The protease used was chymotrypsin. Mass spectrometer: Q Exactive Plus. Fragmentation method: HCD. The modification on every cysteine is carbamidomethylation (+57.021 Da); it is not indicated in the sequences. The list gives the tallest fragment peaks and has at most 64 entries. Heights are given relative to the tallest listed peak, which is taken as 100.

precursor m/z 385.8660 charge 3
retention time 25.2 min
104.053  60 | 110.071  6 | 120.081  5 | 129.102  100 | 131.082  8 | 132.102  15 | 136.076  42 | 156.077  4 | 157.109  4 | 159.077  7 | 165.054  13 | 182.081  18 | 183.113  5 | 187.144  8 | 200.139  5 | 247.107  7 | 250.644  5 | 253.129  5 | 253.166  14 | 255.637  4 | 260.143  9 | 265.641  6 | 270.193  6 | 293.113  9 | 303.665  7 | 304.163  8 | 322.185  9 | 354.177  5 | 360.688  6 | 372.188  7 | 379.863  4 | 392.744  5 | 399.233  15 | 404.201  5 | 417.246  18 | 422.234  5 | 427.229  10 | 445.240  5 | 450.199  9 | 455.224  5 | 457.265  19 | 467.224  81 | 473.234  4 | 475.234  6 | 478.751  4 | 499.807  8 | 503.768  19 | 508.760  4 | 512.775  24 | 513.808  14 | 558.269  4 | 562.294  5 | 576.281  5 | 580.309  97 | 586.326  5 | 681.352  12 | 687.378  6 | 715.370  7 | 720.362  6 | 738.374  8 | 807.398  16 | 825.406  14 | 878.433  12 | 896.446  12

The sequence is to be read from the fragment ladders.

The precursor appears at m/z 385.8660 with charge 3+; its neutral mass is 1154.576 Da.

y series from the C-terminal end, starting value H2O + H+ (19.018):
y1 182.081: +163.063 = Y
y3 467.224: +285.143 = a gap consistent with E + R, or V + W
y4 580.309: +113.085 = L/I
y5 681.352: +101.043 = T
y6 738.374: +57.022 = G
y7 825.406: +87.032 = S
y8 896.446: +71.040 = A
The whole peptide (MH+) lies 259.14 above the last y ion, matching a gap consistent with K + M

b fragments, read from the N-terminus, starting with one proton (1.007):
b2 260.143: +259.136 = a gap consistent with K + M
b 475.234: +215.091 = a gap consistent with N + T, or Q + S
b 576.281: +101.047 = T

That gives <259.136>ASGTL<285.143>Y; these steps do not settle the rest. Each L may be isoleucine.

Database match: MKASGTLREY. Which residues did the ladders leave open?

MK weighs 259.135, for the gap of 259.136.
RE weighs 285.144, for the gap of 285.143.
The peptide's calculated mass is 1154.575 Da.

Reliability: secure, 99%
What each peak is:
182.081  y1+
467.224  y3+
580.309  y4+
681.352  y5+
738.374  y6+
825.406  y7+
896.446  y8+
512.775  y9++
260.143  b2+
475.234  b5+
576.281  b6+
293.113  y2-H2O+
450.199  y3-NH3+
562.294  y4-H2O+
720.362  y6-H2O+
360.688  y6-H2O++
807.398  y7-H2O+
404.201  y7-H2O++
878.433  y8-H2O+
503.768  y9-H2O++
558.269  b6-H2O+
478.751  b9-H2O++
379.863  prec-H2O+++
131.082  internal AS-CO
159.077  internal AS
200.139  internal KA
270.193  internal LR
399.233  internal LRE
104.053  imm(M)
136.076  imm(Y)